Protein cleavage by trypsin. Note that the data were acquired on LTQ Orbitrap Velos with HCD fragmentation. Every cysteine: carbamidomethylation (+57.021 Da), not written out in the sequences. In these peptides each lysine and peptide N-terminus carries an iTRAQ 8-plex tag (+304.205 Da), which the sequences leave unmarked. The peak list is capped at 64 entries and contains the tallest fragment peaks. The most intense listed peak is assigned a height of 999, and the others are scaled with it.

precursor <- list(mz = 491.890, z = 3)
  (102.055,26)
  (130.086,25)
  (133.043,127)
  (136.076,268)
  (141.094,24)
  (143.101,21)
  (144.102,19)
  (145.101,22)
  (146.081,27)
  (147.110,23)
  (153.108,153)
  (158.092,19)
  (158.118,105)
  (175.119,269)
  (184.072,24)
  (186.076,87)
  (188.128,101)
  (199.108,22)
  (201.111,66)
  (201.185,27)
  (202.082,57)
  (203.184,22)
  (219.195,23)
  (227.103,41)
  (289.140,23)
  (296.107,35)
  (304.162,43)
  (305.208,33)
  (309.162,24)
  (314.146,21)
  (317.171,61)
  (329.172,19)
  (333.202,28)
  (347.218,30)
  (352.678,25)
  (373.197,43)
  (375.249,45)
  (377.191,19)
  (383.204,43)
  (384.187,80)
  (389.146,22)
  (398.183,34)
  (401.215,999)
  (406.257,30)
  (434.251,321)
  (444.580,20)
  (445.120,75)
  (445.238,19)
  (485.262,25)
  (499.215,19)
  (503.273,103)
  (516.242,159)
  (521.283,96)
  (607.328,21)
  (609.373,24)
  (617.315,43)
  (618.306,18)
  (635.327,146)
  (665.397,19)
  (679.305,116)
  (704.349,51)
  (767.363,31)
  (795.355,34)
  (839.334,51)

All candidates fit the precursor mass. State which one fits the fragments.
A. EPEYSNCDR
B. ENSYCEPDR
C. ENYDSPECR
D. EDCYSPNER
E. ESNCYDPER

Option E, ESNCYDPER. The number of matched b and y ions is 2 for A, 5 for B, 2 for C, 3 for D and 11 for E.

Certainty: almost certain
Annotated peaks:
175.119 y1
304.162 y2
401.215 y3
201.111 y3++
516.242 y4
679.305 y5
839.334 y6
434.251 b1
521.283 b2
635.327 b3
795.355 b4
158.092 y1-NH3
383.204 y3-H2O
384.187 y3-NH3
499.215 y4-NH3
503.273 b2-H2O
617.315 b3-H2O
618.306 b3-NH3
406.257 a1
767.363 a4
184.072 SN-H2O internal
199.108 PE-CO internal
202.082 SN internal
227.103 PE internal
102.055 immonium E
133.043 immonium C(cam)
136.076 immonium Y
305.208 tag ion